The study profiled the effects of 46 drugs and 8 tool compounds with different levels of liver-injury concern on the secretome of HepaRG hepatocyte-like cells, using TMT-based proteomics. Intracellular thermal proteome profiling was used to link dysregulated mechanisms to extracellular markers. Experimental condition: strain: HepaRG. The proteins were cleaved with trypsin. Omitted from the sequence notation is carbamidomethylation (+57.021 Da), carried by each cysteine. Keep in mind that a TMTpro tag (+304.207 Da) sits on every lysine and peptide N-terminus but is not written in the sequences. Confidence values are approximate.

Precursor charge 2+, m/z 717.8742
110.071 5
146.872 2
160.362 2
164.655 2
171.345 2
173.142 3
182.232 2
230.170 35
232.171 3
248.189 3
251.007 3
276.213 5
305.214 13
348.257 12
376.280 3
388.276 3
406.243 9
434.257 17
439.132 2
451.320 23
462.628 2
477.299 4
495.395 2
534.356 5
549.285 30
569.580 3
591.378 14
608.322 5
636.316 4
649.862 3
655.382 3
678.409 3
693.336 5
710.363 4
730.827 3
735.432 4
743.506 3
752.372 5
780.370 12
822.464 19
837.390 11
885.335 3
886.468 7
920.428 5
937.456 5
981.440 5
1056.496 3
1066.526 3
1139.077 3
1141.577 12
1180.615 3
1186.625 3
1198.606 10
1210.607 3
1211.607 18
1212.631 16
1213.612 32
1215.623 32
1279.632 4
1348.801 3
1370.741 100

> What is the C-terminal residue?
The residue is lysine (K).

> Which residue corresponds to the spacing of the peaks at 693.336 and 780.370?
That is a gap of 87.034, so it matches serine (S) (residue mass 87.032).

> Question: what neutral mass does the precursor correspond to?
Taking the proton mass 1.00728 off the m/z and then multiplying by 2 gives 1433.734 Da.

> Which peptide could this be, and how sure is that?
EDSGSGM(ox)K
Confidence in the match: 99%

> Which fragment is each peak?
451.320 (y1 +K); 655.382 (y3 +GM(ox)); 886.468 (y6 +SGS); 434.257 (b1 +E); 549.285 (b2 +D); 636.316 (b3 +S); 693.336 (b4 +G); 780.370 (b5 +S); 837.390 (b6 +G); 534.356 (y2-64); 591.378 (y3-64); 678.409 (y4-64); 735.432 (y5-64); 822.464 (y6-64); 920.428 (b7-64); 608.322 (a3); 752.372 (a5); 305.214 (intact tag)